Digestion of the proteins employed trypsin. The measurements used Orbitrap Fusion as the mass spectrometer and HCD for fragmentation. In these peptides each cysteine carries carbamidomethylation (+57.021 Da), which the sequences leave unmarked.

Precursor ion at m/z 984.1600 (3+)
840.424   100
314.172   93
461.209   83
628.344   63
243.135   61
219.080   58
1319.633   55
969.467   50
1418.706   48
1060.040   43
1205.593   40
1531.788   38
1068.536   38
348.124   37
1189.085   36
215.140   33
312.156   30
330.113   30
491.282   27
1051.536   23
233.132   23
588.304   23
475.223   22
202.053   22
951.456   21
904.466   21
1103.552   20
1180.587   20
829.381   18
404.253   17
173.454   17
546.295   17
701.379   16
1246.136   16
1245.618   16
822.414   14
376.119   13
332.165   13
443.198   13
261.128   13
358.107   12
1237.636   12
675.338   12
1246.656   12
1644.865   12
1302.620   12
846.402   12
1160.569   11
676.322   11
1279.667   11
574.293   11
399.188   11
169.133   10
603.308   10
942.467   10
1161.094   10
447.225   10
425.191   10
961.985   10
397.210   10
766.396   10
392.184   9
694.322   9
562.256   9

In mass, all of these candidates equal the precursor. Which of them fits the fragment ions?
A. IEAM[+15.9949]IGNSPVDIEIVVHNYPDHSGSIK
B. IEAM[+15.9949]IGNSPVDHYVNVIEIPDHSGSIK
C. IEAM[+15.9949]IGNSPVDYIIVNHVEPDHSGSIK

Best fit: C

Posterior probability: 99%
Explained peaks: y4 (404.253), y5 (491.282), y6 (628.344), y8 (840.424), y9 (969.467), y10 (1068.536), y11 (1205.593), y11++ (603.308), y12 (1319.633), y13 (1418.706), y14 (1531.788), y14++ (766.396), y15 (1644.865), y16++ (904.466), y17++ (961.985), y19++ (1060.040), y20++ (1103.552), y21++ (1160.569), y22++ (1189.085), y23++ (1245.618), b2 (243.135), b3 (314.172), b4 (461.209), b5 (574.293), b24++ (1302.620), y8-H2O (822.414), y9-H2O (951.456), y19-NH3++ (1051.536), y22-NH3++ (1180.587), b4-CH4SO (397.210), b4-H2O (443.198), a2 (215.140), a5 (546.295), internal AM[+15.9949] (219.080), internal M[+15.9949]I-CO (233.132), internal M[+15.9949]I (261.128), internal PVD (312.156), internal EAM[+15.9949]-H2O (330.113), internal AM[+15.9949]I (332.165), internal EAM[+15.9949] (348.124), internal DYI (392.184), internal SPVD (399.188), internal PVDY (475.223), internal PVDYI (588.304)